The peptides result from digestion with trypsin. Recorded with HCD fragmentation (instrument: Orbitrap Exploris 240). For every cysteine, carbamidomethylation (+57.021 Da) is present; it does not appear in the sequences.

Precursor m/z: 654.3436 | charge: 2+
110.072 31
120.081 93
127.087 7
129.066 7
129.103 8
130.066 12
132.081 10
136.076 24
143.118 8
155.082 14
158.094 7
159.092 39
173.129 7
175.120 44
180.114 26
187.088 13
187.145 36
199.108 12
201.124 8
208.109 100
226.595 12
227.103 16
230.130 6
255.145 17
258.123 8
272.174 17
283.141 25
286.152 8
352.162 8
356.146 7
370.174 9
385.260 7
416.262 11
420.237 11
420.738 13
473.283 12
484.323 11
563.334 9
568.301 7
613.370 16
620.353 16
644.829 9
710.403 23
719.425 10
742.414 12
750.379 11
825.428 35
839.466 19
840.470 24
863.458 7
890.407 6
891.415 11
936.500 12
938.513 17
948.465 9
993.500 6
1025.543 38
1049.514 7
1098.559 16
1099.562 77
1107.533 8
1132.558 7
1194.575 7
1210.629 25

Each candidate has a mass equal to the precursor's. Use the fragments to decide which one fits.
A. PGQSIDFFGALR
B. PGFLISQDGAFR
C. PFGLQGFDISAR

Selected: A, PGQSIDFFGALR.

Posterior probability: 99%
Fragment ions: 120.081 = imm. F | 175.120 = y1 | 1025.543 = y9 | 825.428 = y7 | 283.141 = b3 | 1210.629 = y11 | 710.403 = y6 | 255.145 = a3 | 938.513 = y8 | 155.082 = b2 | 416.262 = y4 | 370.174 = b4 | 563.334 = y5 | 352.162 = b4-H2O | 568.301 = y10-H2O++ | 158.094 = y1-NH3 | 127.087 = a2